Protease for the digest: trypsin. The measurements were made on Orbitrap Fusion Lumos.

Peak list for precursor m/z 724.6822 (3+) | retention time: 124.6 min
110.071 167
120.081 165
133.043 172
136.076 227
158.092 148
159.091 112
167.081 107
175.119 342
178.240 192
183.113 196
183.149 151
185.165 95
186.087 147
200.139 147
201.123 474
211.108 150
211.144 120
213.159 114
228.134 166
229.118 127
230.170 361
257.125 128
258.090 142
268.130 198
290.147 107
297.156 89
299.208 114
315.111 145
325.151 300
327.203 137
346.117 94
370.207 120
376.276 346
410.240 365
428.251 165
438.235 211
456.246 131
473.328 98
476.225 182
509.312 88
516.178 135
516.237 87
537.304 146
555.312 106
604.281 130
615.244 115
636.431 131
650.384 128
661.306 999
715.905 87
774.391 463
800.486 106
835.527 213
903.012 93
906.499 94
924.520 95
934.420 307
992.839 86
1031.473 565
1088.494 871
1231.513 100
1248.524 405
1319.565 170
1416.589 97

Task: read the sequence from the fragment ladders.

The precursor at m/z 724.6822, charge 3+, has a neutral mass of 2171.025 Da.

y series from the C-terminal end, starting value H2O + H+ (19.018):
y1 175.119: +156.101 = R
y2 290.147: +115.028 = D
y3 476.225: +186.078 = W
y4 604.281: +128.056 = Q
y5 661.306: +57.025 = G
y6 774.391: +113.085 = L/I
y7 934.420: +160.029 = C(+57.02)
y8 1031.473: +97.053 = P
y9 1088.494: +57.021 = G
y10 1248.524: +160.030 = C(+57.02)
y11 1319.565: +71.041 = A
MH+ minus the last y ion: 852.47 = residues not identified by this step

From a start of one proton (1.007), the b ions read from the N-terminal end:
b2 229.118: +228.111 = possibly D + L/I, or E + V, or M + P (order not shown)
b? 456.246: +227.128 = possibly A + R, or L/I + N, or Q + V (order not shown)
b? 555.312: +99.066 = V
b? 924.520: +369.208 = residues not identified by this step

Between the cleavages of b 555.312 and y 1319.565, by the precursor mass: 298.16 = residues not identified by this step

These singly charged ions give only part of the sequence: [228.111 Da][227.128 Da]V[298.16 Da]AC[Carbamidomethyl]GPC[Carbamidomethyl]LGQWDR. L stands for leucine or isoleucine, which have the same mass.

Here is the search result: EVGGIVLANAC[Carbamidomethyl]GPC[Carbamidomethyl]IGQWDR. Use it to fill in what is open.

228.111 = EV (calculated 228.111)
227.128 = GGI (calculated 227.127)
298.16 = LAN (calculated 298.164)
Calculated mass 2171.025 Da; observed 2171.025 Da.

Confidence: near certain
Peaks accounted for: 175.119 is y1, 290.147 is y2, 476.225 is y3, 604.281 is y4, 661.306 is y5, 774.391 is y6, 934.420 is y7, 1031.473 is y8, 516.237 is y8++, 1088.494 is y9, 1248.524 is y10, 1319.565 is y11, 229.118 is b2, 456.246 is b5, 555.312 is b6, 924.520 is b10, 158.092 is y1-NH3, 1416.589 is y12-NH3, 211.108 is b2-H2O, 268.130 is b3-H2O, 325.151 is b4-H2O, 438.235 is b5-H2O, 537.304 is b6-H2O, 650.384 is b7-H2O, 906.499 is b10-H2O, 201.123 is a2, 428.251 is a5, 185.165 is internal-IV-CO, 186.087 is internal-AN, 213.159 is internal-IV, 228.134 is internal-GGI, 257.125 is internal-ANA, 258.090 is internal-PC[Carbamidomethyl], 315.111 is internal-C[Carbamidomethyl]GP, 327.203 is internal-VGGI, 346.117 is internal-NAC[Carbamidomethyl], 370.207 is internal-LANA, 133.043 is immonium C(cam), 159.091 is immonium W